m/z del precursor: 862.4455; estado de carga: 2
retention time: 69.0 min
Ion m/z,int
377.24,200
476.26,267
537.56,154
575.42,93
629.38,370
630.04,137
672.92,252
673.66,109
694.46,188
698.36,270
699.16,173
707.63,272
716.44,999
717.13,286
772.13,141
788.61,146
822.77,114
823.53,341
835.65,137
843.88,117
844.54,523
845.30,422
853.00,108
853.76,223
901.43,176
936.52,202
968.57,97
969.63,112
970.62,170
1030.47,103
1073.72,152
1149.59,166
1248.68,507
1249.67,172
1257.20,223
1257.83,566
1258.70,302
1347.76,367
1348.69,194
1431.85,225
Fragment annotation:
y13++	716.44
y11	1257.83
y11++	629.38
y7	823.53
y11 iso1	1258.70
y13-H2O++	707.63
y12++	672.92
y13	1431.85
prec-H2O++	853.76
y8	936.52
y6	694.46
b8	901.43
y9++	537.56
y9	1073.72
y14-H2O++	772.13
b9	1030.47
Top hit: YESSPSHIELVVTEK[Label:13C(6)] (prob. 99%)
PTMs: a heavy SILAC label on K15 | Chemical formula: C70[13C]6H120N18O27 | Theoretical neutral mass: 1722.8772 Da | Mass error: -0.4 ppm | Intensity explained: 48% | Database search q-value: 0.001 | Observed mass: 1722.876 Da

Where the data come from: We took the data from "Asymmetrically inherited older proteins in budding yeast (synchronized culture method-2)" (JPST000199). The specimen is from Saccharomyces cerevisiae. Recorded for this sample: run type: fraction series; material: daughter cells; time: one synchronized cell cycle from virgin G1 cells; fraction: 6. The protease here was trypsin. The instrument in this experiment was LTQ Orbitrap. Expect fragment mass errors of up to 0.5 m/z.